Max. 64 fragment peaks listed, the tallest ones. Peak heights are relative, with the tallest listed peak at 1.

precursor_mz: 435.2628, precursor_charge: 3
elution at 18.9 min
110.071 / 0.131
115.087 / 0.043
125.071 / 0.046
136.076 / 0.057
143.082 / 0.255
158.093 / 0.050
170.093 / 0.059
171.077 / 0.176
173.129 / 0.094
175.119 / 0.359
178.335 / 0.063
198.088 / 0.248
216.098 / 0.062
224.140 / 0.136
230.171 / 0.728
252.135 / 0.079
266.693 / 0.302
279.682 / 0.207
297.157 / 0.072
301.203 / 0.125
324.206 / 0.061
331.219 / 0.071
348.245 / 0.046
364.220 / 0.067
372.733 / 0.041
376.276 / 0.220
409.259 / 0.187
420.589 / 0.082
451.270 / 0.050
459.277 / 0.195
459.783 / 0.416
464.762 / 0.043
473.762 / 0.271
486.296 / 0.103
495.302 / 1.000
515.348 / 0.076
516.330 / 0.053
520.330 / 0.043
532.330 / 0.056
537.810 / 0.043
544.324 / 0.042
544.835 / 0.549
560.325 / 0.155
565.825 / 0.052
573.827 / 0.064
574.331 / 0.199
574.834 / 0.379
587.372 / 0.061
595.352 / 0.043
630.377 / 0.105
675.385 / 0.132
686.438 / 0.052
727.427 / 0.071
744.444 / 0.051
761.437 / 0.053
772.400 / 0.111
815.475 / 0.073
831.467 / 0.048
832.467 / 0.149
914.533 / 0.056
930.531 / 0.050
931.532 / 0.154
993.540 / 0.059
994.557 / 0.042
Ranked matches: {"[TMT6plex]-TQTPN[Deamidated]RK[TMT6plex]": "99%"}
Molecular formula: C50[13C]8H100N14[15N]2O17
Theoretical neutral mass: 1302.7661 Da
Share of listed intensity explained: 25%
Bonds covered: 6 of 6
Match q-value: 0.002
Protein: Poly [ADP-ribose] polymerase 1 (PARP1, P09874)
Protein positions: 325-331
Species: Homo sapiens
Measured neutral mass: 1302.767 Da
Peak assignments:
110.071 / 0.131 [?]
115.087 / 0.043 [?]
125.071 / 0.046 [?]
136.076 / 0.057 [?]
143.082 / 0.255 [?]
158.093 / 0.050 [?]
170.093 / 0.059 [?]
171.077 / 0.176 [?]
173.129 / 0.094 [?]
175.119 / 0.359 [?]
178.335 / 0.063 [?]
198.088 / 0.248 [?]
216.098 / 0.062 [?]
224.140 / 0.136 [?]
230.171 / 0.728 [tag ion]
252.135 / 0.079 [?]
266.693 / 0.302 [y2 2+]
279.682 / 0.207 [?]
297.157 / 0.072 [?]
301.203 / 0.125 [?]
324.206 / 0.061 [y3 2+]
331.219 / 0.071 [b1]
348.245 / 0.046 [?]
364.220 / 0.067 [y4-NH3 2+]
372.733 / 0.041 [y4 2+]
376.276 / 0.220 [y1]
409.259 / 0.187 [?]
420.589 / 0.082 [?]
451.270 / 0.050 [?]
459.277 / 0.195 [b2]
459.783 / 0.416 [?]
464.762 / 0.043 [?]
473.762 / 0.271 [?]
486.296 / 0.103 [?]
495.302 / 1.000 [?]
515.348 / 0.076 [y2-NH3]
516.330 / 0.053 [?]
520.330 / 0.043 [?]
532.330 / 0.056 [a3]
537.810 / 0.043 [?]
544.324 / 0.042 [?]
544.835 / 0.549 [?]
560.325 / 0.155 [b3]
565.825 / 0.052 [?]
573.827 / 0.064 [?]
574.331 / 0.199 [?]
574.834 / 0.379 [?]
587.372 / 0.061 [?]
595.352 / 0.043 [?]
630.377 / 0.105 [y3-NH3]
675.385 / 0.132 [?]
686.438 / 0.052 [?]
727.427 / 0.071 [y4-NH3]
744.444 / 0.051 [?]
761.437 / 0.053 [?]
772.400 / 0.111 [b5]
815.475 / 0.073 [?]
831.467 / 0.048 [?]
832.467 / 0.149 [?]
914.533 / 0.056 [?]
930.531 / 0.050 [?]
931.532 / 0.154 [?]
993.540 / 0.059 [?]
994.557 / 0.042 [?]

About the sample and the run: Source organism: Homo sapiens. The proteins underwent trypsin digestion. How were the spectra acquired? On Orbitrap Fusion Lumos, using HCD.